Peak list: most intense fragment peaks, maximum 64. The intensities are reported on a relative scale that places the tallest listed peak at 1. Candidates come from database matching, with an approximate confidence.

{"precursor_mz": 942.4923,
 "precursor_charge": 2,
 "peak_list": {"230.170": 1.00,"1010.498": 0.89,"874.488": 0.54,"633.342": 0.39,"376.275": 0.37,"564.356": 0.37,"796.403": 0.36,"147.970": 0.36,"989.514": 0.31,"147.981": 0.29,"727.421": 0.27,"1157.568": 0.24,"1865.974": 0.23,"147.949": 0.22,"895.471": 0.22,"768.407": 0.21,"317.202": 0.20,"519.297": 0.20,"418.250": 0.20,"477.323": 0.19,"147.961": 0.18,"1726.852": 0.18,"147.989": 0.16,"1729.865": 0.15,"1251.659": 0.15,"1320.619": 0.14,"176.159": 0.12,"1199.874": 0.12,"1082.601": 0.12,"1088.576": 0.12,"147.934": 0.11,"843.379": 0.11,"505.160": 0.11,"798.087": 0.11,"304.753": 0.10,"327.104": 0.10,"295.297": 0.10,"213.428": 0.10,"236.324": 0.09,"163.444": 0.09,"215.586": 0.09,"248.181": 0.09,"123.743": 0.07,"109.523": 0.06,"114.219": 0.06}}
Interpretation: [+229.1629]-STTNYVDFYSTK[+229.1629] (99%)
Elemental formula: C80[13C]8H132N16[15N]2O27; Mass error: -1.0 ppm; Explained intensity: 63%; Bond coverage: 11 of 11; From protein: Plakophilin 4 (PKP4, A0A8P0TC61); Residues: 1304-1315; Protein's organism: Canis lupus; Neutral mass: 1882.970 Da; Stretches of unproven order: none
Annotated peaks: intact tag (230.170) | b1 (317.202) | y1 (376.275) | b2 (418.250) | y2 (477.323) | b3 (519.297) | y3 (564.356) | b4 (633.342) | y4 (727.421) | a5 (768.407) | b5 (796.403) | y5 (874.488) | b6 (895.471) | y6 (989.514) | b7 (1010.498) | y7 (1088.576) | b8 (1157.568) | b9 (1320.619)

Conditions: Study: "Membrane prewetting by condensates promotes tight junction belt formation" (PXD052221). Taxon: Canis lupus familiaris. Sample conditions: strain: MDCK-II. Proteins were subjected to digestion with trypsin. Spectrometer: Orbitrap Fusion Lumos.